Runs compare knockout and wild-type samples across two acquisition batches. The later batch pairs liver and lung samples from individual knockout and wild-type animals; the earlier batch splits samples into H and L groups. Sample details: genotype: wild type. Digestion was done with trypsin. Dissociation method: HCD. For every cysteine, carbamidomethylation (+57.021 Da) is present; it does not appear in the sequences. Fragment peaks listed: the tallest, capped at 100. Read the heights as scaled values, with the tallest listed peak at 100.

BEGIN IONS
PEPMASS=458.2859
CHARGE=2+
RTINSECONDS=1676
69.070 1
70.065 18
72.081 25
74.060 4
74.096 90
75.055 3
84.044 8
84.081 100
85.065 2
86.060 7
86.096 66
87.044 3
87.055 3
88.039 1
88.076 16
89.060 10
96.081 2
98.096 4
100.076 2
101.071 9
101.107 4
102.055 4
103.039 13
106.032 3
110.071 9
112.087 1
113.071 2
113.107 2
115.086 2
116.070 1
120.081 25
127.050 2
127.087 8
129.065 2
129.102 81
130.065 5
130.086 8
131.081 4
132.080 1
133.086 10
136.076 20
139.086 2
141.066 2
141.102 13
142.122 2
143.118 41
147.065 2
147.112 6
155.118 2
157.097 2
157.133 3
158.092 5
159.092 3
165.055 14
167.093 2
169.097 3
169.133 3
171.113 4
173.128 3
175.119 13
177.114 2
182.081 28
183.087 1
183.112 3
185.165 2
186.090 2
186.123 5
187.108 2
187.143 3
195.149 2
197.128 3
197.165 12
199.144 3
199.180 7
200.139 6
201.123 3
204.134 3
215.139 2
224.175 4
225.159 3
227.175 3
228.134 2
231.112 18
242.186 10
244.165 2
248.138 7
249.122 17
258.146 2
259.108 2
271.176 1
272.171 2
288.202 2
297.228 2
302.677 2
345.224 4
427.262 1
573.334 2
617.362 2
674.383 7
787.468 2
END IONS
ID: KLTDIGIR, probability 0.80
Peak assignments:
imm T	74.060
imm K-NH3	84.081
imm L/I	86.096
imm D	88.039
a1	101.107
imm R-NH3	112.087
y1-NH3	158.092
y1	175.119
b2-H2O	224.175
b2-NH3	225.159
b2	242.186
y2-NH3	271.176
y2	288.202
y3	345.224
y5	573.334
y6	674.383
y7	787.468